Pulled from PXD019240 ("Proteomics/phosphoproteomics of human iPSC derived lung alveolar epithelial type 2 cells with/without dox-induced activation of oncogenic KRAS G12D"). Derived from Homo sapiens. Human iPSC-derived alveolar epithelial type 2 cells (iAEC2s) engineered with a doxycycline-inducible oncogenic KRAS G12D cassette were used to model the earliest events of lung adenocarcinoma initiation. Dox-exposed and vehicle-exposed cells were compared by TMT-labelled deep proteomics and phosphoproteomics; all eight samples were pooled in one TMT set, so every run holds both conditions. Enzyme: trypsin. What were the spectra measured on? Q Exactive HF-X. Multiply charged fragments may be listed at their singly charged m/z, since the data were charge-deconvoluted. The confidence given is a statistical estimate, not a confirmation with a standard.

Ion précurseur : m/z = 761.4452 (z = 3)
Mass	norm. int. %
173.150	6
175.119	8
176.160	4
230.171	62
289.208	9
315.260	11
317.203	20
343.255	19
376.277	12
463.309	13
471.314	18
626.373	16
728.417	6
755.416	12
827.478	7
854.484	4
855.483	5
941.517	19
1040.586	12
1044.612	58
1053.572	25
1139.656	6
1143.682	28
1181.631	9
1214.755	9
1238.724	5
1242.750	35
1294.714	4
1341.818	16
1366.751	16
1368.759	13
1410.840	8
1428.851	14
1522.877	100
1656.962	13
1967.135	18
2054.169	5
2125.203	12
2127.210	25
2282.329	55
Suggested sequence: [TMT6plex]-SPGTK[TMT6plex]DVVVSVEYSK[TMT6plex]
Estimated confidence: 0.99
Formula: C94[13C]12H175N20[15N]3O31
Theoretical neutral mass: 2281.3138 Da
Mass error: -0.0 ppm
Backbone bonds with an ion: 10 of 14
Explained peaks:
mz,ion
376.277,y(1)
463.309,y(2)
626.373,y(3)
755.416,y(4)
854.484,y(5)
941.517,y(6)
1040.586,y(7)
1139.656,y(8)
1238.724,y(9)
317.203,b(1)
1044.612,b(6)
1143.682,b(7)
1242.750,b(8)
1341.818,b(9)
1428.851,b(10)
1656.962,b(12)
1410.840,b(10)-H2O
289.208,a(1)
1214.755,a(8)
2282.329,p
728.417,int PGTK[TMT6plex]D
230.171,whole tag